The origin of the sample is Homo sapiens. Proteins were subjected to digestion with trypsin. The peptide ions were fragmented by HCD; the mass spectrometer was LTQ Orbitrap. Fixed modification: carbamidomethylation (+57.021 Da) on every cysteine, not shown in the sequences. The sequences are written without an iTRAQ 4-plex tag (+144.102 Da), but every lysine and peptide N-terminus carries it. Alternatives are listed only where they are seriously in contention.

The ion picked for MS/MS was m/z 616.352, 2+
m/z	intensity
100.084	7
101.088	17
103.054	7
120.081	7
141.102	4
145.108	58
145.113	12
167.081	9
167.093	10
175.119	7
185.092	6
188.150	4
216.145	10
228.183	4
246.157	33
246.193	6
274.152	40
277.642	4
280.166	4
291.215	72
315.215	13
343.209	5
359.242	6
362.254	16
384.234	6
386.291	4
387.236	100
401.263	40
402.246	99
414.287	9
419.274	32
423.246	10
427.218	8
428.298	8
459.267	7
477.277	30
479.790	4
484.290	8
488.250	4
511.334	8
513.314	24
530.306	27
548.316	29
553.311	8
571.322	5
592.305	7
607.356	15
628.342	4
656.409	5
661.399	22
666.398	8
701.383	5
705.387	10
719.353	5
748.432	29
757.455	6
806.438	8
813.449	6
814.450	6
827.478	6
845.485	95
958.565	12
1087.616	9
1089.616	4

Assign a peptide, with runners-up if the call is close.
ELPSLEQK 0.90

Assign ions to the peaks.
145.108 intact tag; 167.081 internal PS-18; 185.092 internal PS; 246.157 a1; 274.152 b1; 291.215 y1; 359.242 a2; 387.236 b2; 401.263 y2-18; 402.246 y2-17; 419.274 y2; 423.246 y6^2+; 427.218 internal PSLE; 479.790 y7^2+; 484.290 b3; 530.306 y3-18; 548.316 y3; 553.311 b4-18; 571.322 b4; 607.356 p-18^2+; 661.399 y4; 666.398 b5-18; 748.432 y5; 813.449 b6; 814.450 b6 isotope; 827.478 y6-18; 845.485 y6; 958.565 y7